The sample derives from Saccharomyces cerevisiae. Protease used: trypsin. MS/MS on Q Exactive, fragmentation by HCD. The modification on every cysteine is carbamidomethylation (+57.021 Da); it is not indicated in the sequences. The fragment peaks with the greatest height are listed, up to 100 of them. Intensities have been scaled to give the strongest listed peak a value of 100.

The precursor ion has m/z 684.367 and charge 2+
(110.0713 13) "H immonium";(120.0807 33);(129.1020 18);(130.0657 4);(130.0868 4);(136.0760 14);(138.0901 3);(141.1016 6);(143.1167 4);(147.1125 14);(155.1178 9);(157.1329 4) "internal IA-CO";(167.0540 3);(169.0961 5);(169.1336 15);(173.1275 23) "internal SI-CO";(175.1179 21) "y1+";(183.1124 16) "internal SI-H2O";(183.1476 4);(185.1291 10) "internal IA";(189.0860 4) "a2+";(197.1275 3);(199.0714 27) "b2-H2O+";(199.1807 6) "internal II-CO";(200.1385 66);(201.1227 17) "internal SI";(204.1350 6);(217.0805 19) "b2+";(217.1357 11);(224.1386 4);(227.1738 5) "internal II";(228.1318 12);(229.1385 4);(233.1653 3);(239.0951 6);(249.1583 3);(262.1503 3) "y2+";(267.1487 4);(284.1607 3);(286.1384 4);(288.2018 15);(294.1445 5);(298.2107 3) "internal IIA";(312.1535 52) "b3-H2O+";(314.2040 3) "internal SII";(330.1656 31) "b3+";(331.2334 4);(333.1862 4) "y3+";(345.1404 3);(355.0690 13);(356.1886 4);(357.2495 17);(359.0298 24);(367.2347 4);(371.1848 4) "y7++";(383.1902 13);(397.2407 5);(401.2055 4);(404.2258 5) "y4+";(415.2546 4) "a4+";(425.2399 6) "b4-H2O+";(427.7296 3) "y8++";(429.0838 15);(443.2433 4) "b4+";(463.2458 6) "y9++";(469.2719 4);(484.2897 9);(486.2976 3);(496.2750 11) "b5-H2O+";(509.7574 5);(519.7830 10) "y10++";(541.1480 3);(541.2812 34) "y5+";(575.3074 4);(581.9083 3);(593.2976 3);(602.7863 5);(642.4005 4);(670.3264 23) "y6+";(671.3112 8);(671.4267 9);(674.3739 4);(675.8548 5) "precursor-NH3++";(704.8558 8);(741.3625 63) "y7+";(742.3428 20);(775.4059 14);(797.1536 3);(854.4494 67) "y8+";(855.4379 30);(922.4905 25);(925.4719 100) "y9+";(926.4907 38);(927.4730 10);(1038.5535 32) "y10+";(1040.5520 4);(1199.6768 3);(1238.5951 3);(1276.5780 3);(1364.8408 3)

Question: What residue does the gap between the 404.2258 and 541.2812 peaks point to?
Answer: Here the gap is 137.0554, a match for histidine (H) with its residue mass of 137.0589.

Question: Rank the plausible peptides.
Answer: ESIIALAEHAASR
Confidence: 99%

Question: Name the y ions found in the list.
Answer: y1, y2, y3, y4, y5, y6, y7, y8, y9 and y10.

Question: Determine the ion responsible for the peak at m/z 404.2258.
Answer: m/z 404.2258 is assigned as y4+, that is, the last 4 residues (AASR), charge 1+.